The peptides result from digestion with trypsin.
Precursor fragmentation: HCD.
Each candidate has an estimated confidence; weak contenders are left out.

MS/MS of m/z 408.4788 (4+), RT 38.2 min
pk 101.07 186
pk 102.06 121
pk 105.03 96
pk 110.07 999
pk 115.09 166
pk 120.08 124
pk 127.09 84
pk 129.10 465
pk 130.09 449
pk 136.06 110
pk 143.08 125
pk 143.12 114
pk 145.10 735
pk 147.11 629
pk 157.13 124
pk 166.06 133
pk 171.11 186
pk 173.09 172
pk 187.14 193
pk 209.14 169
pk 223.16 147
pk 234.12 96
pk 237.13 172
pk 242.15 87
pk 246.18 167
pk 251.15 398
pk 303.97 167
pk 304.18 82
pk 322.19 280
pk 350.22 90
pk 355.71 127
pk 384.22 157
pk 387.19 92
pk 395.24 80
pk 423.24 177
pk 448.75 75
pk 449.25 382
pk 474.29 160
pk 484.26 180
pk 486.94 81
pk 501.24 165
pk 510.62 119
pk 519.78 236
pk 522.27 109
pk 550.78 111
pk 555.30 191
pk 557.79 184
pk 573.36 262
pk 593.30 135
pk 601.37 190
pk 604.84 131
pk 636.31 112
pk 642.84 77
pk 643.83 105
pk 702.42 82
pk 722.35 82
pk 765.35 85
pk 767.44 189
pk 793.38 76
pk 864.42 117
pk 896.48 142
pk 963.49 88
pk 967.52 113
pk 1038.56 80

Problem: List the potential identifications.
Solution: TALHVAAAEGHVEVVK (confidence 99%)

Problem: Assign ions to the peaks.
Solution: Imm-H at 110.07, a2 at 145.10, y1 at 147.11, y1-H2O at 129.10, y1-NH3 at 130.09, internal LH at 251.15, y13^3+ at 449.25, internal ALH at 322.19, y5 at 573.36, y10^2+ at 519.78, y11^2+ at 555.30, y7 at 767.44, internal VA at 171.11, y9^2+ at 484.26, b4 at 423.24, internal HV at 237.13, b2 at 173.09, internal HV-CO at 209.14, y2 at 246.18, internal AA-CO at 115.09, y4 at 474.29, y7^2+ at 384.22, internal LH-CO at 223.16, y8 at 896.48, y12^2+ at 604.84, y6^2+ at 355.71, internal AA at 143.08, Imm-E at 102.06, y15^3+ at 510.62, internal VA-CO at 143.12, y9 at 967.52, b13^2+ at 643.83, internal LHV at 350.22, internal VAA at 242.15, y14^3+ at 486.94, a4 at 395.24, y10 at 1038.56, y8^2+ at 448.75

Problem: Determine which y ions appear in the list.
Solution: y1, y2, y4, y5, y6, y7, y8, y9, y10, y11, y12, y13, y14 and y15.

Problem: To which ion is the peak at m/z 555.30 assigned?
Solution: m/z 555.30 is y11^2+: the last 11 residues (AAAEGHVEVVK), charge 2+.